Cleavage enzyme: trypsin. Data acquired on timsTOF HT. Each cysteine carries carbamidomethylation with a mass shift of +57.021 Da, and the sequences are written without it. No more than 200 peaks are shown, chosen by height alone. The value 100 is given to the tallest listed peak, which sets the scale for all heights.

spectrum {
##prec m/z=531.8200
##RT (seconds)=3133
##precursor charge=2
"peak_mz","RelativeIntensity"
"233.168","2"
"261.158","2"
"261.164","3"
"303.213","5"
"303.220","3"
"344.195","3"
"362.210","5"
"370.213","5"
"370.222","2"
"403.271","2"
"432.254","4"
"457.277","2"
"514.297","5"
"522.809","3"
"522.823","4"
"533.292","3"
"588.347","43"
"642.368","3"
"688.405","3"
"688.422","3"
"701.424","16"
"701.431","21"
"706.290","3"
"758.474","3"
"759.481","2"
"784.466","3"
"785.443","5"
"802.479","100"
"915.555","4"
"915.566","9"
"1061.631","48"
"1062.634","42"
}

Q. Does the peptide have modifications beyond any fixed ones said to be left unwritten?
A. No.

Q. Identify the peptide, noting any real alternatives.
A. FITLGVEKR
Match probability: 99%

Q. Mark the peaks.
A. 303.213 y2 +KR, 432.254 y3 +E, 588.347 y5 +GV, 701.431 y6 +L, 802.479 y7 +T, 915.566 y8 +I, 261.158 b2 +FI, 362.210 b3 +T, 784.466 y7-H2O, 785.443 y7-NH3, 344.195 b3-H2O, 457.277 b4-H2O, 514.297 b5-H2O, 233.168 a2, 522.809 precursor-H2O++, 1062.634 precursor